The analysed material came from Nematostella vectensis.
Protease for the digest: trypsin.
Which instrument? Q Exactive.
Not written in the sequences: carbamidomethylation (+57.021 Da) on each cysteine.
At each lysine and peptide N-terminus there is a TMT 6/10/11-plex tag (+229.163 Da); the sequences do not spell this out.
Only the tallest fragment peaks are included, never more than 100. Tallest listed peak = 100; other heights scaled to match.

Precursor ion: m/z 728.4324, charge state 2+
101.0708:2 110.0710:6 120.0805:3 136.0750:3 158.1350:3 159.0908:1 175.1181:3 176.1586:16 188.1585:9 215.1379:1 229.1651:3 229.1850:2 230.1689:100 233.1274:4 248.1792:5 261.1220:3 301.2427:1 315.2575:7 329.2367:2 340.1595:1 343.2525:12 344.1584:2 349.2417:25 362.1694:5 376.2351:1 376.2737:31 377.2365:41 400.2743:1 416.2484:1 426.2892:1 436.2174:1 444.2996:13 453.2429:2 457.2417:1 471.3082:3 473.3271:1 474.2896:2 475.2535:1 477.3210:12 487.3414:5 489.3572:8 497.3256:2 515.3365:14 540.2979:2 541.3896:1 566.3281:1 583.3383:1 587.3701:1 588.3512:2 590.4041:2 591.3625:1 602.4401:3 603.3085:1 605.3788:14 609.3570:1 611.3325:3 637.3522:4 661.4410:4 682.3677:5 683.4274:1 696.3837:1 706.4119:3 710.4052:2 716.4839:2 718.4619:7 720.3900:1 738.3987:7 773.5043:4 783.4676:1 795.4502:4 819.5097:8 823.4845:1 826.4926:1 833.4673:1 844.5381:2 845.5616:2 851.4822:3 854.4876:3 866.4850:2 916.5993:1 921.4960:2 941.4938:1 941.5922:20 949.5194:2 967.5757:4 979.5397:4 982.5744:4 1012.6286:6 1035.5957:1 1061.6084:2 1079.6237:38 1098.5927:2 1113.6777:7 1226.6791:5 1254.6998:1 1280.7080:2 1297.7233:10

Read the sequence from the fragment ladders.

The precursor's neutral mass is 1454.850 Da, given m/z 728.4324 and charge 2+.

y series from the C-terminal end, starting value H2O + H+ (19.018):
y1 376.2737: +357.2559 = K(+229.16)
y2 477.3210: +101.0473 = T
y3 605.3788: +128.0578 = Q
y4 718.4619: +113.0831 = L/I
y5 819.5097: +101.0478 = T
y6 982.5744: +163.0647 = Y
y7 1079.6237: +97.0493 = P
MH+ exceeds the last y ion by 376.23, corresponding to F with the terminal +229.16

Beginning at a proton (1.007), read the b ions from the N-terminus:
b1 377.2365: +376.2292 = F with the terminal +229.16
b2 474.2896: +97.0531 = P
b3 637.3522: +163.0626 = Y
b4 738.3987: +101.0465 = T
b5 851.4822: +113.0835 = L/I
b6 979.5397: +128.0575 = Q
Difference between MH+ less water and the last b ion: 458.31 = a gap that fits K(+229.16) + T (order open)

Spectrum assigned to FPYTIQTK (calc. 1454.854 Da). The ladders do not distinguish L from I.

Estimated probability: 0.99
Peak identities:
cleaved tag: 230.1689
b1: 377.2365
y7: 1079.6237
y1: 376.2737
a1: 349.2417
y3: 605.3788
y2: 477.3210
y5: 819.5097
y4: 718.4619
b4: 738.3987
internal-PYT: 362.1694
b6: 979.5397
b3: 637.3522
y6: 982.5744
b5: 851.4822
F immonium: 120.0805
Y immonium: 136.0750
y3-NH3: 588.3512
internal-PYT-H2O: 344.1584
y7-H2O: 1061.6084
a4: 710.4052
b2: 474.2896
Q immonium: 101.0708
b5-H2O: 833.4673
a3: 609.3570
a5: 823.4845
y3-H2O: 587.3701
b4-H2O: 720.3900
internal-PYTIQ: 603.3085
internal-PYTI: 475.2535